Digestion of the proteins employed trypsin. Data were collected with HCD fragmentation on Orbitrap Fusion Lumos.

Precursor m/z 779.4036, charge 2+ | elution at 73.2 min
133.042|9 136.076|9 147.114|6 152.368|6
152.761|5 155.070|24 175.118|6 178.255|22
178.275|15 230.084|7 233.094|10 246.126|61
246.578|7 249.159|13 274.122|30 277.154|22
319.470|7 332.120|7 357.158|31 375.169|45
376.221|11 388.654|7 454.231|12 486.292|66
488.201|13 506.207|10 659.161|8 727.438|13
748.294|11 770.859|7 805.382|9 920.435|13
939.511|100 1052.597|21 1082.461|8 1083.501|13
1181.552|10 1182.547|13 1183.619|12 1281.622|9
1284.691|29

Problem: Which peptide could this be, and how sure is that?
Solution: C(+57.02)LTMLPDLQPLEK - 99%

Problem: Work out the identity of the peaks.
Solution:
133.042,a1
147.114,y1
233.094,internal TM
246.126,a2
274.122,b2
357.158,b3-H2O
375.169,b3
454.231,internal PDLQ
486.292,y4
488.201,b4-H2O
506.207,b4
727.438,y6
939.511,y8
1052.597,y9
1183.619,y10
1284.691,y11

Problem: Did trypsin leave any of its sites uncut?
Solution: Missed cleavages: none.

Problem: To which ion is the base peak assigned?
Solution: It is y8 at m/z 939.511: the last 8 residues (PDLQPLEK), charge 1+.